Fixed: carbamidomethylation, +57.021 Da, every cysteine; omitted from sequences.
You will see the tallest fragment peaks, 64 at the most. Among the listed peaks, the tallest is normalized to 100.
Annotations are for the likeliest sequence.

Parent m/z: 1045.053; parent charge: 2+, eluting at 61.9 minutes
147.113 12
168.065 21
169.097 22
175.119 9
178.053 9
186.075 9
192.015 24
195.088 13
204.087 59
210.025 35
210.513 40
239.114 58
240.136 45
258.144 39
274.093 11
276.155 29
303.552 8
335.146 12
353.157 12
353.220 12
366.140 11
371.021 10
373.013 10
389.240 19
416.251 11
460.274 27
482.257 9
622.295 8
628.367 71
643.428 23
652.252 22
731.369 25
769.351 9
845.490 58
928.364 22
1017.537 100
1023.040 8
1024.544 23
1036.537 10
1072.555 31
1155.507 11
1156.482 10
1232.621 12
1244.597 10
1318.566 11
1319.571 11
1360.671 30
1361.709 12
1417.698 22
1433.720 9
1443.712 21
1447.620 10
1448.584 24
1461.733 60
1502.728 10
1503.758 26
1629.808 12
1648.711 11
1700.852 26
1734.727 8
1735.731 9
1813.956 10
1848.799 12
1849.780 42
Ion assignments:
y1 +K: 147.113
y2 +E: 276.155
y3 +I: 389.240
y4 +A: 460.274
y6 +PA: 628.367
y11: 1072.555
y13 +GN(deam): 1244.597
b5: 643.428
b7 +SD: 845.490
b9 +GN(deam): 1017.537
b11 +SQ: 1232.621
b13 +GA: 1360.671
b14 +T: 1461.733
b14++: 731.369
b16 +PA: 1629.808
b17 +A: 1700.852
b18 +I: 1813.956
y2-H2O: 258.144
b14-H2O: 1443.712
precursor-NH3++: 1036.537
PA internal: 169.097
PAA internal: 240.136
PAAI internal: 353.220
PAAIE internal: 482.257
Putative peptide: RLLLFSDGN(deam)SQGATPAAIEK
Reliability: high
Mods: deamidation on N9 | Cleavages seen: 10 of 19 | From protein: Collagen alpha-1(VI) chain (COL6A1, P12109) | Measured neutral mass: 2088.091 Da

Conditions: Species sampled: Homo sapiens. Experimental condition: material: aortic valve leaflet; extract: 4 M guanidine hydrochloride extract (core matrisome), deglycosylated. Peptides were generated by digestion with trypsin. Spectra were recorded on Q Exactive HF using HCD fragmentation.